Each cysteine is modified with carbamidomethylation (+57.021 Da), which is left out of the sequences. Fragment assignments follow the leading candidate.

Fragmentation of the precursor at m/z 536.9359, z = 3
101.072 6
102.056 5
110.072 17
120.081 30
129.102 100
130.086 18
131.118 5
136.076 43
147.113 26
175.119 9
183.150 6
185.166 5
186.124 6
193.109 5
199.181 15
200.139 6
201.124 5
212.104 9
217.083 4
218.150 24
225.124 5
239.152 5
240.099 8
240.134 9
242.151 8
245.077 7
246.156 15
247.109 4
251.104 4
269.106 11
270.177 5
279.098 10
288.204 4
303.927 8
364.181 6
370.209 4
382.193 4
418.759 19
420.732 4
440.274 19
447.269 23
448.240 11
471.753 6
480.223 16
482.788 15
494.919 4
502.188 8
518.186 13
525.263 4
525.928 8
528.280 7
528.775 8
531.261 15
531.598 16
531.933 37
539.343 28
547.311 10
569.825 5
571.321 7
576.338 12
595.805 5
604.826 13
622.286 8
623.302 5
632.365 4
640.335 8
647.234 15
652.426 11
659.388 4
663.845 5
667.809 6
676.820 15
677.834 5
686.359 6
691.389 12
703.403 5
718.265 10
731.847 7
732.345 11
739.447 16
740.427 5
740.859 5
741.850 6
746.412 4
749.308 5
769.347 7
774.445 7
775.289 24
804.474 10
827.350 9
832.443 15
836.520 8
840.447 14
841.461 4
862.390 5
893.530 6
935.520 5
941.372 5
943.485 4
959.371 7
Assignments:
147.11	y1 +K
218.15	y2 +A
448.24	y4 +TE
576.34	y5 +K
370.21	y6++ +Y
840.45	y7 +T
420.73	y7++
676.82	y11++
740.86	y12++ +Q
622.29	b5
769.35	b6 +F
731.85	b12++
129.10	y1-H2O
130.09	y1-NH3
200.14	y2-H2O
201.12	y2-NH3
528.78	y9-H2O++
667.81	y11-H2O++
732.35	y12-NH3++
239.15	b2-H2O
240.13	b2-NH3
120.08	b2-H2O++
623.30	b10-NH3++
531.26	precursor-NH3+++
101.07	imm. Q
102.06	imm. E
136.08	imm. Y
531.60	precursor-NH3+++ M+1
Candidate: KQYDSFTYKTEAK
Estimated confidence: 99%
Formula: C73H109N17O24
Intensity explained: 39%
Bonds covered: 9 of 12
Protein: Transmembrane emp24 domain-containing protein 3 (Tmed3, Q78IS1)
Location: 87-99
Organism: Mus musculus
Measured neutral mass: 1607.786 Da
Order not shown by the fragments: Y3-S5, T10-E11

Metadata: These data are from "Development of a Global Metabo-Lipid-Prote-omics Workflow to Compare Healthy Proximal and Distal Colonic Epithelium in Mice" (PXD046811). The sample material stems from Mus musculus. Recorded for this sample: genotype: wild type; health: healthy. Protein cleavage by trypsin. Fragmentation by HCD; spectra measured on Q Exactive HF-X.